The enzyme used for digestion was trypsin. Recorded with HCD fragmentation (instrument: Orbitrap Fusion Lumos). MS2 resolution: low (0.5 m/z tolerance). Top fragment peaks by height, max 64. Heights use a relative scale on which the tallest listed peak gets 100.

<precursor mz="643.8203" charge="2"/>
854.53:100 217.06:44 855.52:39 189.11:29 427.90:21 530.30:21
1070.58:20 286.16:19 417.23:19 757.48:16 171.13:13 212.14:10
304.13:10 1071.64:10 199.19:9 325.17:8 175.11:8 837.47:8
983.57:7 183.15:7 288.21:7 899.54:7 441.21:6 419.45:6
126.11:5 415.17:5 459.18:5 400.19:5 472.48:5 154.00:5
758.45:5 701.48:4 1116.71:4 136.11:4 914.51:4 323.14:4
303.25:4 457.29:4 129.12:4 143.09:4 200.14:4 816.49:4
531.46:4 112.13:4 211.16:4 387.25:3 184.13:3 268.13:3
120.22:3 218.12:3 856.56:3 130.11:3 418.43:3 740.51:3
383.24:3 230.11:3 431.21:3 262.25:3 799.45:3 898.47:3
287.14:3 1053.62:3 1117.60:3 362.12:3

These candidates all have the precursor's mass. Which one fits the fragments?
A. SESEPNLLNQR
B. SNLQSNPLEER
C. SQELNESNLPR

A; SESEPNLLNQR. Matches among the b and y ions: 11 for A, 6 for B and 4 for C.

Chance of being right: 99%
Annotated peaks: y1 at 175.11 | a2 at 189.11 | b2-18 at 199.19 | b2 at 217.06 | b3-18 or y2-17 at 286.16 | y2 at 303.25 | b3 at 304.13 | y3-17 at 400.19 | b4-18 at 415.17 | y3 at 417.23 | y3 iso1 at 418.43 | y7^2 at 427.90 | y4 at 530.30 | y4 iso1 at 531.46 | y6 at 757.48 | y6 iso1 at 758.45 | y7-17 at 837.47 | y7 at 854.53 | y7 iso1 at 855.52 | y8 at 983.57 | y9-17 at 1053.62 | y9 at 1070.58 | y9 iso1 at 1071.64